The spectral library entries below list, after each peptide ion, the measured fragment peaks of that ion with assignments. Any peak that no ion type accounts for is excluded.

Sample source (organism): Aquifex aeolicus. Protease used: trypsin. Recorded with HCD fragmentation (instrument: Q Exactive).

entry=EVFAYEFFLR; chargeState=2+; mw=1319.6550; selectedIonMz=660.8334
         m/z    Abundance          ion
      175.12          233           y1
      191.12          135    int FA-CO
      201.12         1000           a2
      211.11           69       b2-H2O
      219.11          110       int FA
      229.12          376           b2
      293.11          107       int YE
      358.18          262       b3-H2O
      376.19           88           b3
      435.27           99           y3
      582.34          326           y4
      711.38          398           y5
      874.44          746           y6
      945.48          527           y7
     1092.55          759           y8
How sure: near certain

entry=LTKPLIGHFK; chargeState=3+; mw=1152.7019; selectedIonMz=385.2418
         m/z    Abundance          ion
      187.14          138           a2
      277.16          143       y2-NH3
      294.18          143           y2
      406.24          381         y7²⁺
      470.29          146         y8²⁺
      488.26          342           y4
      601.34          481           y5
      811.48         1000           y7
How sure: near certain